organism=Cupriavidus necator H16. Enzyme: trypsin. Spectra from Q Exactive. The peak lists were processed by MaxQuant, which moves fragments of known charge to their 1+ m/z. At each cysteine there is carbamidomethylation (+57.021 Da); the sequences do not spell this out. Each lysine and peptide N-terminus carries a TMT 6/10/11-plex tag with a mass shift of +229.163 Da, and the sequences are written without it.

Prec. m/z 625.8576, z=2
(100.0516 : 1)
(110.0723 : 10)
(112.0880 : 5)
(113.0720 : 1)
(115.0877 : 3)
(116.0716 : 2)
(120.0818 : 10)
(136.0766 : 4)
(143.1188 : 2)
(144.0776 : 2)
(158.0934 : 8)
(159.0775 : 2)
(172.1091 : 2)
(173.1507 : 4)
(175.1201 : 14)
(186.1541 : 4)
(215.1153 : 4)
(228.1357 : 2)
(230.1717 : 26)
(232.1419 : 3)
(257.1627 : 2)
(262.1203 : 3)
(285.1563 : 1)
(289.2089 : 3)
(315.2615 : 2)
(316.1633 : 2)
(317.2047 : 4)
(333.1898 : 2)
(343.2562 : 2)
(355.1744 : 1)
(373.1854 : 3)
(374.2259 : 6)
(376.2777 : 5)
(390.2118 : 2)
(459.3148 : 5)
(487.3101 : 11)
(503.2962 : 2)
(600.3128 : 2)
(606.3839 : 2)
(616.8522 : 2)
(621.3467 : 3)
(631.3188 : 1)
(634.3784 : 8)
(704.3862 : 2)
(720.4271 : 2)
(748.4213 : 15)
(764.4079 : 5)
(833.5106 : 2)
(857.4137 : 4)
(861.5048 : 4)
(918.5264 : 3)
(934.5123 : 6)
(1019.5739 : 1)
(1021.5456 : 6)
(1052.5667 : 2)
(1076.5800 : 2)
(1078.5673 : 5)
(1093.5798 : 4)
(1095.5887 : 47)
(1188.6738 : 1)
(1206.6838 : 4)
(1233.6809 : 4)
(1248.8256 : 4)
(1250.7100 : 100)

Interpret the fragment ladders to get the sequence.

The precursor m/z of 625.8576 at charge 2+ translates to a neutral mass of 1249.701 Da.

From the C-terminus, the y series, with water plus one proton (19.018) as its origin:
y1 175.1201: +156.1023 = R
y2 232.1419: +57.0218 = G
y3 333.1898: +101.0479 = T
y4 390.2118: +57.0220 = G
y5 503.2962: +113.0844 = L/I
y7 764.4079: +261.1117 = a gap (could be F + N, in either order)
y9 934.5123: +170.1044 = a gap (could be A + V, or G + L/I, in either order)
Interval from the last y ion to the full peptide (MH+): 316.20 = S with the terminal +229.16

b ladder, starting at 1.007 for a proton, read from the N-terminus:
b1 317.2047: +316.1974 = S with the terminal +229.16
b2 374.2259: +57.0212 = G
b3 487.3101: +113.0842 = L/I
b4 634.3784: +147.0683 = F
b5 748.4213: +114.0429 = N
b6 861.5048: +113.0835 = L/I
b7 918.5264: +57.0216 = G
b8 1019.5739: +101.0475 = T
Taking water and the last b ion from MH+ leaves 213.12 = a gap (could be G + R, or N + V, in either order)

Matched to SGIFNLGTGR, 1249.698 Da calc. Note that the steps do not separate L from I.

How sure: secure
Annotated peaks: 175.12 is y1, 232.14 is y2, 333.19 is y3, 390.21 is y4, 503.30 is y5, 764.41 is y7, 934.51 is y9, 317.20 is b1, 374.23 is b2, 487.31 is b3, 634.38 is b4, 748.42 is b5, 861.50 is b6, 918.53 is b7, 1019.57 is b8, 158.09 is y1-NH3, 215.12 is y2-NH3, 316.16 is y3-NH3, 373.19 is y4-NH3, 600.31 is y6-NH3, 289.21 is a1, 459.31 is a3, 606.38 is a4, 720.43 is a5, 833.51 is a6, 616.85 is parent-H2O 2+, 1250.71 is parent, 285.16 is internal-NLG, 112.09 is imm R-NH3, 120.08 is imm F, 230.17 is whole tag